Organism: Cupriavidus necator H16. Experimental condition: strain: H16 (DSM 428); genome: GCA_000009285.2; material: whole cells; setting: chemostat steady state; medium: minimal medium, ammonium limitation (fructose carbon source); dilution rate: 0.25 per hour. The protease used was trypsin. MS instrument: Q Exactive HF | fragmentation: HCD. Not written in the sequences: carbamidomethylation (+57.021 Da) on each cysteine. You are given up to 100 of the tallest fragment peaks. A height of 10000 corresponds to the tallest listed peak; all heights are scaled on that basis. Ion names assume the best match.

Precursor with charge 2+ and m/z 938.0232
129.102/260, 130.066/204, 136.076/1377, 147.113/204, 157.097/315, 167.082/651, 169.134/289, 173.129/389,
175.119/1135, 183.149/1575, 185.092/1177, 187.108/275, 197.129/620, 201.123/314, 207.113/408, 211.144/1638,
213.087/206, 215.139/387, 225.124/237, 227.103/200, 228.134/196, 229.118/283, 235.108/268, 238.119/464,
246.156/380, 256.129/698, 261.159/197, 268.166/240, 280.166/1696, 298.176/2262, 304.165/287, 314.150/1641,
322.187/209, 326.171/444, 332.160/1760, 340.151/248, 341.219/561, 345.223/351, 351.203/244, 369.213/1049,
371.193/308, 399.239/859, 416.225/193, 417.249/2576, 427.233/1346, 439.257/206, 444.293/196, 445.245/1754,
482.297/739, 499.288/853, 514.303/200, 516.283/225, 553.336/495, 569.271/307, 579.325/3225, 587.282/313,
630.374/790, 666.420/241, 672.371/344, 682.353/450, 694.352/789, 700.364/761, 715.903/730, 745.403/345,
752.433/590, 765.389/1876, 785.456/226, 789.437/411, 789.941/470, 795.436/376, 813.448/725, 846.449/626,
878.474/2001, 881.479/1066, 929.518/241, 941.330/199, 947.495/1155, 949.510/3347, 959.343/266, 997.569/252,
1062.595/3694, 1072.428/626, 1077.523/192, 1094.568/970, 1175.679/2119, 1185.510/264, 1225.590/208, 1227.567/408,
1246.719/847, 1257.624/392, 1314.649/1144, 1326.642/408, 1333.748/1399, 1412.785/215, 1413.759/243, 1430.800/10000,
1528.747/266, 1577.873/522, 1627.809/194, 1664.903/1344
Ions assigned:
internal PS-CO 157.097
internal PS-H2O 167.082
internal TV-CO 173.129
y1+ 175.119
a2+ 183.149
internal PS 185.092
internal TV 201.123
internal SF-CO 207.113
b2+ 211.144
internal SF 235.108
internal PSA-H2O 238.119
internal PSA 256.129
b3-H2O+ 280.166
b3+ 298.176
internal PSF-H2O 314.150
y2+ 322.187
internal PSF 332.160
internal PSAI 369.213
internal ALAD 371.193
a4+ 417.249
b4-H2O+ 427.233
b4+ 445.245
internal PSAIL 482.297
internal PSAILA 553.336
y5+ 579.325
internal PSFPSA 587.282
a7+ 672.371
b7-H2O+ 682.353
y6+ 694.352
b7+ 700.364
y14++ 715.903
y7+ 765.389
a8+ 785.456
y15++ 789.437
y15++ iso1 789.941
b8-H2O+ 795.436
b8+ 813.448
y8+ 878.474
y17++ 881.479
y9+ 949.510
b10+ 997.569
y10+ 1062.595
y11+ 1175.679
y12+ 1246.719
y13+ 1333.748
y14-H2O+ 1412.785
y14+ 1430.800
y15+ 1577.873
y16+ 1664.903
ID: LPSFPSAILALADGTVFR
Posterior probability: 0.99
PTMs: none | Calculated monoisotopic mass: 1874.0302 Da | Precursor mass error: +0.9 ppm | Matched intensity: 75% | Backbone bonds with an ion: 15 of 17 | From protein: Carbamoyl phosphate synthase small chain (carA, Q0K8X8) | Position in protein: 2-19